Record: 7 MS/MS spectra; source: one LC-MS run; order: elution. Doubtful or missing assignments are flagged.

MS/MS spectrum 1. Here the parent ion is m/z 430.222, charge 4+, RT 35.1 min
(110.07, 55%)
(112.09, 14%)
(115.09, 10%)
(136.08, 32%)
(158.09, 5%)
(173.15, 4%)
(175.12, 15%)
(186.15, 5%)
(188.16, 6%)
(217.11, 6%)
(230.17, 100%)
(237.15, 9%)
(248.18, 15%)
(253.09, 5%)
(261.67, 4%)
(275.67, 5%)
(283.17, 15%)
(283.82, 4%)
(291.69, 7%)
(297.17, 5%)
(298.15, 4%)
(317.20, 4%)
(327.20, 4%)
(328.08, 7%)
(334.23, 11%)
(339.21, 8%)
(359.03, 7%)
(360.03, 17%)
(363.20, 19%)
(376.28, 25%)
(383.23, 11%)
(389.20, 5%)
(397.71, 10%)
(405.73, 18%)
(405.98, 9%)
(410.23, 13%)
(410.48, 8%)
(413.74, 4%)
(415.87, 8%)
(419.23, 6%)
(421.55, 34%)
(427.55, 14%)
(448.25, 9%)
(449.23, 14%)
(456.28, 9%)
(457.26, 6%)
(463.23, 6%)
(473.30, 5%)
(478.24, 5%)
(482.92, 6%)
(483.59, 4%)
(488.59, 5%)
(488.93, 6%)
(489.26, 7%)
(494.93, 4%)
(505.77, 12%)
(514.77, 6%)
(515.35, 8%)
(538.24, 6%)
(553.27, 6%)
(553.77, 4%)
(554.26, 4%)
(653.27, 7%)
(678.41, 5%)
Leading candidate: [TMT6plex]-SRHDS[Phospho]MYRK[TMT6plex]
Posterior probability: 0.99
Competing matches: nothing close
Chemical formula: C64[13C]8H119N20[15N]2O22PS
Theoretical neutral mass: 1716.8537 Da
Ion assignments: [(230.17, "cleaved tag"), (110.07, "imm. H"), (136.08, "imm. Y"), (376.28, "y1"), (363.20, "b4^2+"), (405.73, "precursor-H3PO4^4+"), (112.09, "imm. R-NH3"), (505.77, "y6-H3PO4^2+"), (397.71, "b5-H3PO4^2+"), (237.15, "b2^2+"), (456.28, "b2-NH3"), (405.98, "precursor-H3PO4^4+ M+1"), (448.25, "y5-H3PO4^2+"), (515.35, "y2-NH3"), (463.23, "b6-H3PO4^2+"), (473.30, "b2"), (678.41, "y3-NH3"), (297.17, "b3-NH3^2+"), (317.20, "b1"), (413.74, "y4^2+")]

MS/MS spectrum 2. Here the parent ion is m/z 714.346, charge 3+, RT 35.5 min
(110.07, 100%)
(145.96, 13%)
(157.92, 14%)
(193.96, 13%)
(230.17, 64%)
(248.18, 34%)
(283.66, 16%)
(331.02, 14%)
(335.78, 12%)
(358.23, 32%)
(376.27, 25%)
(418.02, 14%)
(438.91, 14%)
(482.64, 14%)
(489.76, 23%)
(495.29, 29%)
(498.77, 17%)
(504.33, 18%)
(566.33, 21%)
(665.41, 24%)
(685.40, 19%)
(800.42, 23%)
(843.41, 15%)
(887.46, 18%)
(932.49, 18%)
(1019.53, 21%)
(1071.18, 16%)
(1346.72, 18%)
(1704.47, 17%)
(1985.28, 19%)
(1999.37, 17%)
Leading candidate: [TMT6plex]-QHAFSSHSSGSQS[Phospho]QK[TMT6plex]
Posterior probability: 0.50
Competing matches: [TMT6plex]-QHAFSSHSSGS[Phospho]QSQK[TMT6plex], 0.25; [TMT6plex]-QHAFSSHSS[Phospho]GSQSQK[TMT6plex], 0.15; [TMT6plex]-QHAFSSHS[Phospho]SGSQSQK[TMT6plex], 0.05
Ion assignments, taking the likeliest candidate: [(110.07, "imm. H"), (230.17, "cleaved tag"), (358.23, "b1"), (495.29, "b2"), (376.27, "y1"), (800.42, "b5"), (566.33, "b3"), (1019.53, "y8-H3PO4"), (887.46, "b6"), (504.33, "y2"), (932.49, "y7-H3PO4"), (283.66, "b3^2+"), (843.41, "y14-H3PO4^2+")]

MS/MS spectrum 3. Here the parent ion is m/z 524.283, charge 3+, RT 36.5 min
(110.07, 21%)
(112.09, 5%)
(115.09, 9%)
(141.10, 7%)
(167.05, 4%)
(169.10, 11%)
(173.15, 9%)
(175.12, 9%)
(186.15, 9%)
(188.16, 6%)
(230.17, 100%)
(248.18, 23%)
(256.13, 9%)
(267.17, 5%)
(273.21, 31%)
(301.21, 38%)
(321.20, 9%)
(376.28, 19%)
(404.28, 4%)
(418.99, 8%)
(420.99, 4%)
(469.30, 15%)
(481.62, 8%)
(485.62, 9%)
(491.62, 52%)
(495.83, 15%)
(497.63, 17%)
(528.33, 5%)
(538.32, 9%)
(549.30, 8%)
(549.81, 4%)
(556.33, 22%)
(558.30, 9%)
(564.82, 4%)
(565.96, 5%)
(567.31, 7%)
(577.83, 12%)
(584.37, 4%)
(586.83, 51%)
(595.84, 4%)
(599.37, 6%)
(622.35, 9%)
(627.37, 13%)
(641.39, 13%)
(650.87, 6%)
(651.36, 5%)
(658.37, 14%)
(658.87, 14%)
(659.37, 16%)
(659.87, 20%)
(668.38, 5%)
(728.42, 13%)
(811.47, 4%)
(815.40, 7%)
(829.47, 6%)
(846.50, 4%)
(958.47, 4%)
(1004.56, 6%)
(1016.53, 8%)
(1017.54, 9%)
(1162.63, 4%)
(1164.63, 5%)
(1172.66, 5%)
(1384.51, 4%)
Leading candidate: [TMT6plex]-APASATSGS[Phospho]RK[TMT6plex]
Posterior probability: 0.50
Competing matches: [TMT6plex]-APASATS[Phospho]GSRK[TMT6plex], 0.45; [TMT6plex]-APASAT[Phospho]SGSRK[TMT6plex], 0.05
Ion assignments, taking the likeliest candidate: [(230.17, "cleaved tag"), (491.62, "precursor-H3PO4^3+"), (586.83, "y10-H3PO4^2+"), (301.21, "b1"), (273.21, "a1"), (556.33, "b4"), (376.28, "y1"), (469.30, "b3"), (627.37, "b5"), (538.32, "b4-H2O"), (256.13, "internal PAS"), (549.30, "b10-H3PO4^2+"), (599.37, "a5"), (1004.56, "y8-H3PO4"), (1172.66, "y10-H3PO4"), (112.09, "imm. R-NH3"), (528.33, "a4"), (846.50, "y6-H3PO4")]

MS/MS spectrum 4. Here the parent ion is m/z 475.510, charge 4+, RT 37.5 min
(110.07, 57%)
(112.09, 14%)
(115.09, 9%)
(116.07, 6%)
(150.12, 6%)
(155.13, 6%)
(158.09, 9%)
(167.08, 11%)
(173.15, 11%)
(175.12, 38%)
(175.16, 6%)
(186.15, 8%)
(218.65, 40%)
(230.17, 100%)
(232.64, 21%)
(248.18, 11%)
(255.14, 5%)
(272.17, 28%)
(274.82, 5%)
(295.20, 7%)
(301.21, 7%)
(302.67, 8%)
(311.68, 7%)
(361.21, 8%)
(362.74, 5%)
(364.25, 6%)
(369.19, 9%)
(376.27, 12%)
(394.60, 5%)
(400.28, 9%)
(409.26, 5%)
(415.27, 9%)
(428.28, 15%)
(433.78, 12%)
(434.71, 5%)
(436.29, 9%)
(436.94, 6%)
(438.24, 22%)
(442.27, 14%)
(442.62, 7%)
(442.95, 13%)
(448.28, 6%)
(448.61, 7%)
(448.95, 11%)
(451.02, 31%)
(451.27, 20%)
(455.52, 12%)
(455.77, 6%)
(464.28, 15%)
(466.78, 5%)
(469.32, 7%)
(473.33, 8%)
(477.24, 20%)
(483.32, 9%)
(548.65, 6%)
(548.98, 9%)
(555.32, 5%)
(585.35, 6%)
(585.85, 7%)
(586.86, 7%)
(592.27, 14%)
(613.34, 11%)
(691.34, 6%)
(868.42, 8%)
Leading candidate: [TMT6plex]-K[TMT6plex]GT[Phospho]RVQVDSSQR
Posterior probability: 0.90
Competing matches: nothing close
Chemical formula: C70[13C]8H138N23[15N]2O27P
Theoretical neutral mass: 1898.0141 Da
Ion assignments: [(230.17, "cleaved tag"), (175.12, "y1"), (451.02, "precursor-H3PO4^4+"), (477.24, "y4"), (451.27, "precursor-H3PO4^4+ M+1"), (112.09, "imm. R-NH3"), (592.27, "y5"), (158.09, "y1-NH3"), (364.25, "b3-H3PO4^2+"), (691.34, "y6")]

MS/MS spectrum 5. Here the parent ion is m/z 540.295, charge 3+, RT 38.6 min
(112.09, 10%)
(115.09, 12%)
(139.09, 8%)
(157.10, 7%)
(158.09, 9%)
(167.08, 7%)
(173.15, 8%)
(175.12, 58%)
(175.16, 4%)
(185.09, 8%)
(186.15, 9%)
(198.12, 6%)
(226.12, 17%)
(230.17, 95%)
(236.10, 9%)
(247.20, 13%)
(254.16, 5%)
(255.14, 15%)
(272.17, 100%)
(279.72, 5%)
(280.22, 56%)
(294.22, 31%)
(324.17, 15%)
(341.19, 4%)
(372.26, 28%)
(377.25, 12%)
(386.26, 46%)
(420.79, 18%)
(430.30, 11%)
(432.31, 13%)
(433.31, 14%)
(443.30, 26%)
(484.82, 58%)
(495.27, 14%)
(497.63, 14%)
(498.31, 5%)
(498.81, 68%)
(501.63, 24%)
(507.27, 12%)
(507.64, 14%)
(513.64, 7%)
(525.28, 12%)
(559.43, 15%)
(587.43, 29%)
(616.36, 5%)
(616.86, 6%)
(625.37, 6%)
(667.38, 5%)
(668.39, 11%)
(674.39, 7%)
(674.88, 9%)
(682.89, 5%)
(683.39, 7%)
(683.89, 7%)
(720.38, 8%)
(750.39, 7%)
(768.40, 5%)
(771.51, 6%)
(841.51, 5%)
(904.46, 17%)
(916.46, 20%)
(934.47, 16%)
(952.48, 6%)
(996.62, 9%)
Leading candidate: [TMT6plex]-K[TMT6plex]PSPQPSS[Phospho]PR
Posterior probability: 0.98
Competing matches: nothing close
Chemical formula: C62[13C]8H118N17[15N]2O22P
Theoretical neutral mass: 1617.8646 Da
Ion assignments: [(272.17, "y2"), (230.17, "cleaved tag"), (498.81, "b5^2+"), (175.12, "y1"), (386.26, "b3^2+"), (294.22, "b1^2+"), (587.43, "b1"), (226.12, "internal PQ"), (934.47, "y9-H3PO4"), (559.43, "a1"), (255.14, "y2-NH3"), (507.64, "precursor-H3PO4^3+"), (525.28, "y5-H3PO4"), (377.25, "b3-H2O^2+"), (112.09, "imm. R-NH3"), (158.09, "y1-NH3"), (996.62, "b5"), (185.09, "internal PS"), (167.08, "internal PS-H2O"), (750.39, "y7-H3PO4"), (157.10, "internal PS-CO"), (625.37, "b8-H3PO4^2+"), (198.12, "internal PQ-CO"), (771.51, "b3"), (254.16, "y2-H2O"), (341.19, "y3-H3PO4")]

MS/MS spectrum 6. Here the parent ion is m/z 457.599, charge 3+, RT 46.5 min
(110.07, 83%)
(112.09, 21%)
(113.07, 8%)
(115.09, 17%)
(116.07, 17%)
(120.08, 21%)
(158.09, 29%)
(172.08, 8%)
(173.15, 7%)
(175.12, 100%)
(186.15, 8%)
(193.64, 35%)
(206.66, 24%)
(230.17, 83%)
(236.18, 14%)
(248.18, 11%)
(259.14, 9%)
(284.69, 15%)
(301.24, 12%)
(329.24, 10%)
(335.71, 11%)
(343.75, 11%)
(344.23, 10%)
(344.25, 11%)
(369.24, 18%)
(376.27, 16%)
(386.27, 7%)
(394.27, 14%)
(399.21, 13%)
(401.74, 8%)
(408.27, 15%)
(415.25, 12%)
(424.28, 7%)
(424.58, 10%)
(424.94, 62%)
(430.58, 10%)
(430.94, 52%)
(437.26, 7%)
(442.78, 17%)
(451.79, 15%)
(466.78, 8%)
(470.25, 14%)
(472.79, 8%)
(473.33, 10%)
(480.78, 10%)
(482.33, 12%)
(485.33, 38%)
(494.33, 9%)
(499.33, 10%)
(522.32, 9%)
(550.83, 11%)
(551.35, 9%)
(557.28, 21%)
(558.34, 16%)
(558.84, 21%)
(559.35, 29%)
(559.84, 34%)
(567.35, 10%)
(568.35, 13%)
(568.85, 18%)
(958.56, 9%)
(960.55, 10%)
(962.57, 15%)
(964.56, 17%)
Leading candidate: [TMT6plex]-VK[TMT6plex]ES[Phospho]ITR
Posterior probability: 0.98
Competing matches: nothing close
Chemical formula: C51[13C]8H106N13[15N]2O19P
Theoretical neutral mass: 1369.7736 Da
Ion assignments: [(175.12, "y1"), (230.17, "cleaved tag"), (424.94, "precursor-H3PO4^3+"), (158.09, "y1-NH3"), (112.09, "imm. R-NH3"), (442.78, "b4-H3PO4^2+"), (408.27, "b3^2+"), (301.24, "a1"), (343.75, "b2^2+"), (499.33, "b5-H3PO4^2+"), (329.24, "b1"), (259.14, "y2-NH3"), (472.79, "y6-H3PO4^2+")]

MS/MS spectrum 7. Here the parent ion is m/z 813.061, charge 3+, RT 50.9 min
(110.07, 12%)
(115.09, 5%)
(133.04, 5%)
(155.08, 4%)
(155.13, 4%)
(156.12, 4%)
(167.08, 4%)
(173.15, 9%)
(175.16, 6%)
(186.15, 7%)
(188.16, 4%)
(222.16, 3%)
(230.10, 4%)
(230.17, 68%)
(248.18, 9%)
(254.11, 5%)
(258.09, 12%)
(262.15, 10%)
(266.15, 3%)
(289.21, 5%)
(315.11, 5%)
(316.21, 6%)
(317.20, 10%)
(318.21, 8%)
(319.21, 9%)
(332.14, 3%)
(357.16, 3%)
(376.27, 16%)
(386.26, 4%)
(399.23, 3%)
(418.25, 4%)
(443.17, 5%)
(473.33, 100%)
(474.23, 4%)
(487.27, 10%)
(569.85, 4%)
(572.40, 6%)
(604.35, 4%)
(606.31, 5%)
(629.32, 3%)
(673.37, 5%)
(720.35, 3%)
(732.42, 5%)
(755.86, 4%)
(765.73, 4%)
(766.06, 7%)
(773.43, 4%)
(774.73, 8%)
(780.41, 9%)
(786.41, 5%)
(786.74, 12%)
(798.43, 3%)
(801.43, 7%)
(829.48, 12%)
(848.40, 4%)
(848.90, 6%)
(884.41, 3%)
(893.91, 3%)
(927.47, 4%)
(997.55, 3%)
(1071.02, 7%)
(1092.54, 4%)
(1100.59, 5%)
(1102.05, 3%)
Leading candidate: [TMT6plex]-STSGPRPGC[Carbamidomethyl]QPSS[Phospho]PC[Carbamidomethyl]VPK[TMT6plex]
Posterior probability: 0.65
Competing matches: [TMT6plex]-STS[Phospho]GPRPGC[Carbamidomethyl]QPSSPC[Carbamidomethyl]VPK[TMT6plex], 0.15; [TMT6plex]-STSGPRPGC[Carbamidomethyl]QPS[Phospho]SPC[Carbamidomethyl]VPK[TMT6plex], 0.10
Ion assignments, taking the likeliest candidate: [(473.33, "y2"), (230.17, "cleaved tag"), (376.27, "y1"), (829.48, "y5"), (487.27, "b3-H2O"), (317.20, "b1"), (780.41, "precursor-H3PO4^3+"), (572.40, "y3"), (289.21, "a1"), (732.42, "y4"), (315.11, "internal PGC[Carbamidomethyl]"), (443.17, "internal PGC[Carbamidomethyl]Q"), (133.04, "imm. C(cam)"), (418.25, "b2"), (755.86, "b13-H3PO4^2+"), (399.23, "b6-H2O^2+"), (884.41, "b15-H3PO4^2+"), (629.32, "b10^2+"), (357.16, "internal PC[Carbamidomethyl]V"), (798.43, "b6-NH3")]

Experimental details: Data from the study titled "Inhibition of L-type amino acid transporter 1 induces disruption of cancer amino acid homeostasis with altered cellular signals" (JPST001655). The sample was taken from Homo sapiens. Recorded for this sample: material: biliary tract cancer cells; strain: KKU-100; time: 15 min; extract: Fe(III)-IMAC phosphopeptide enrichment. Digestion: trypsin. Instrument = Q Exactive.